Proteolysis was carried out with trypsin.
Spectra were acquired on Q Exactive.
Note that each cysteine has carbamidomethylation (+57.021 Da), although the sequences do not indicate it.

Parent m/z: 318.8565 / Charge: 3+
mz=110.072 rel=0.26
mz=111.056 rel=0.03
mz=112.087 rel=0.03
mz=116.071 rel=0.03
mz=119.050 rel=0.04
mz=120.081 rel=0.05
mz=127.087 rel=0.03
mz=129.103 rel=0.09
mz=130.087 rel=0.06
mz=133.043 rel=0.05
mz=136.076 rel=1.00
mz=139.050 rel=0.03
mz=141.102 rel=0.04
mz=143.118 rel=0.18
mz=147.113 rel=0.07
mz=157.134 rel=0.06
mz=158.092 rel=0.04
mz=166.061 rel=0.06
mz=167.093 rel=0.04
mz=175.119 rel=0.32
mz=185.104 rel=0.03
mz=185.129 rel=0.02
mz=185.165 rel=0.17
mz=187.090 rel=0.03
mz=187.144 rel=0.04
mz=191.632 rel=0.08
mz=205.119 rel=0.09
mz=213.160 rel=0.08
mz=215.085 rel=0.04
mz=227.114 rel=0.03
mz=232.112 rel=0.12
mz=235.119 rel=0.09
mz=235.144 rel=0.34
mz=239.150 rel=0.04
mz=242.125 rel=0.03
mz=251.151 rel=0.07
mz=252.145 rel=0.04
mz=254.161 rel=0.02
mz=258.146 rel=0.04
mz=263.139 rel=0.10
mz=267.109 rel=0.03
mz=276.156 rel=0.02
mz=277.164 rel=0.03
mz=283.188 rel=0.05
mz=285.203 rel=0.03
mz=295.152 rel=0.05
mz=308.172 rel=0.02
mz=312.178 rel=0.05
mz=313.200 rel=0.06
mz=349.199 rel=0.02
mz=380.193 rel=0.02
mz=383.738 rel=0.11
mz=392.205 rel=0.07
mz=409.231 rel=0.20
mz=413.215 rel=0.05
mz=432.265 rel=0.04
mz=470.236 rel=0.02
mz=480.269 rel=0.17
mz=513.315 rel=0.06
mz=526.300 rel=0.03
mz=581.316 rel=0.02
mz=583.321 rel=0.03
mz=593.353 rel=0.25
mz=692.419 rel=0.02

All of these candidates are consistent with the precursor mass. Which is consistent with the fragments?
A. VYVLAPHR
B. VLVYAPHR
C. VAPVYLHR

Answer: A, VYVLAPHR.

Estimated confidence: high
Peaks accounted for:
110.072 → immonium H
112.087 → immonium R-NH3
136.076 → immonium Y
157.134 → internal-LA-CO
158.092 → y1-NH3
175.119 → y1
185.129 → internal-LA
185.165 → internal-VL-CO
205.119 → y3(2+)
213.160 → internal-VL
235.119 → internal-PH
235.144 → a2
263.139 → b2
295.152 → y2-NH3
312.178 → y2
392.205 → y3-NH3
409.231 → y3
480.269 → y4
593.353 → y5
692.419 → y6